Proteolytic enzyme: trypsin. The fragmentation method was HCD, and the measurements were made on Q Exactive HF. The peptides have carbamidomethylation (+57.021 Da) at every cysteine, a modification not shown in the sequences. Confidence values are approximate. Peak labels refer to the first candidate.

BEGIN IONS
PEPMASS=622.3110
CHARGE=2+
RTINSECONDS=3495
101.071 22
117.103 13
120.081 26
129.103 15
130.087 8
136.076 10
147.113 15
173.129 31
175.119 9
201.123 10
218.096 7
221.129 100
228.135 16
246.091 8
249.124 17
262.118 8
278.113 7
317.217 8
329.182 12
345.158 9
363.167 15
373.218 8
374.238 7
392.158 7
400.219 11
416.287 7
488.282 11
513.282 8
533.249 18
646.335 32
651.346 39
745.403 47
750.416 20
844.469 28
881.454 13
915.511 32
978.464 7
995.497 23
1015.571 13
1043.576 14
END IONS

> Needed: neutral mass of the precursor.
With 1.00728 as the proton mass, (m/z − 1.00728) × 2 = 1242.607 Da.

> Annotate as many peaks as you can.
y1 +K 147.113 | y3 +NL 374.238 | y4 +N 488.282 | y5 +Y 651.346 | y6 +V 750.416 | y7 +M 881.454 | y8 +N 995.497 | b2 +TF 249.124 | b3 +N 363.167 | y1-H2O 129.103 | y1-NH3 130.087 | y8-NH3 978.464 | b3-H2O 345.158 | a2 221.129 | internal NM-CO 218.096 | internal NL 228.135 | internal NM 246.091 | internal FN 262.118 | internal YN 278.113 | internal YNN 392.158 | imm(F) 120.081 | imm(Y) 136.076

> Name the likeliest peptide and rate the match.
TFNMVYNNLK, probability 0.99
Probably mixed in: SLQAVVLCPTR, charge 2, m/z 622.35; its peaks: y1 175.119 | b2 201.123 | b3 329.182 | y3 373.218 | b4 400.219 | y4 533.249 | y5 646.335 | y6 745.403 | y7 844.469 | y8 915.511